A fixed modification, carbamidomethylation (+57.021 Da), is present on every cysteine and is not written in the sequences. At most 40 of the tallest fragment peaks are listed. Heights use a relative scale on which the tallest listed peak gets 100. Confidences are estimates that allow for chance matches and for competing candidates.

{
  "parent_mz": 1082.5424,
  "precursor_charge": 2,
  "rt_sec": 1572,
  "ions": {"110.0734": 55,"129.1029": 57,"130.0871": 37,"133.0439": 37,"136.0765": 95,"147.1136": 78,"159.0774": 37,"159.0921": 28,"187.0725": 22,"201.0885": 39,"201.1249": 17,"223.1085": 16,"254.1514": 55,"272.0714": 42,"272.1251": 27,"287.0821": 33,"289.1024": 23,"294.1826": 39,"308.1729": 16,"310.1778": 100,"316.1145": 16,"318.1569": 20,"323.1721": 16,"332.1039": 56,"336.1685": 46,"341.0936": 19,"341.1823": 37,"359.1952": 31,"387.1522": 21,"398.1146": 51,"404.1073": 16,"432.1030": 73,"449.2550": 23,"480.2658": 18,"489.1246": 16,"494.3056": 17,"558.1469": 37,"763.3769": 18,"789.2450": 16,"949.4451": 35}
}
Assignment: GTLSYPTHINAEADAEALYK
Assignment confidence: 0.90
Modifications: none
Chemical formula: C96H146N24O33
Explained intensity: 52%
Bond coverage: 5 of 19
Organism: Clonorchis sinensis
Neutral mass: 2163.070 Da
Assigned peaks:
imm H: 110.0734
y1-18: 129.1029
y1-17: 130.0871
imm Y: 136.0765
y1: 147.1136
b2: 159.0774
b3-18: 254.1514
internal AEA: 272.1251
y2: 310.1778
internal EAD: 316.1145
internal PTH-18: 318.1569
internal PTH: 336.1685
b4-18: 341.1823
b4: 359.1952
internal AEAD: 387.1522
internal PTHI: 449.2550
y4: 494.3056

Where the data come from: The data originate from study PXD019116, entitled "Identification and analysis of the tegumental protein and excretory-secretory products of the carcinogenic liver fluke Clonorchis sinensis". Species in the dataset: Rattus norvegicus and Clonorchis sinensis. Recorded for this sample: time: adult stage. The proteins were cleaved with trypsin. The mass spectrometer was LTQ Orbitrap Elite.